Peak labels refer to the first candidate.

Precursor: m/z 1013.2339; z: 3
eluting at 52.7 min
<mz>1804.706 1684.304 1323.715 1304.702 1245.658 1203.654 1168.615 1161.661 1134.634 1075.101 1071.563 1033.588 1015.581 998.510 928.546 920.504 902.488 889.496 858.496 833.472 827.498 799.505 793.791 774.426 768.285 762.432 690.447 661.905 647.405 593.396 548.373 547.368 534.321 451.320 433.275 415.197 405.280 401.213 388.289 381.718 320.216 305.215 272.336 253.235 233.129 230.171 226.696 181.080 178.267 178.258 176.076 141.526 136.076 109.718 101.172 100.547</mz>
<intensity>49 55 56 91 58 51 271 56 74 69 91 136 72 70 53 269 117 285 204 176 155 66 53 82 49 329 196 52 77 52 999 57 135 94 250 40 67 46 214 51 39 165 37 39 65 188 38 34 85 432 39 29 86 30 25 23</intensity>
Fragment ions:
  451.32 y1 +K[TMTpro]
  548.37 y2 +P
  889.50 y5 +PED
  858.50 y10^2
  433.28 b1 +[TMTpro]-Q
  534.32 b2 +T
  647.41 b3 +L
  762.43 b4 +D
  833.47 b5 +A
  920.50 b6 +S
  1033.59 b7 +L
  1134.63 b8 +T
  1075.10 b15^2
  1245.66 b18^2 +PED
  774.43 y4-H2O
  902.49 b6-H2O
  1015.58 b7-H2O
  1203.65 b9-H2O
  1304.70 b10-H2O
  405.28 a1
  827.50 internal PPAEK[TMTpro]
  305.22 intact tag
Interpretation: [TMTpro]-QTLDASLTSTPPAEK[TMTpro]PEDPK[TMTpro] (almost certain)
Elemental formula: C115[13C]21H224N26[15N]6O44
Backbone bonds with an ion: 12 of 19
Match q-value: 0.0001
Taxon: Mus musculus
Precursor neutral mass: 3036.680 Da
Stretches of unproven order: S9-T10, P11-K15, P16-D18

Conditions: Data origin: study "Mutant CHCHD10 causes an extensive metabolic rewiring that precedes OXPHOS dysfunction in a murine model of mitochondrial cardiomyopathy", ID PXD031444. The analysed material came from Mus musculus. Experimental condition: material: heart. Digest: trypsin. Mass spectrometer: Orbitrap Fusion Lumos. Fragmentation method: HCD.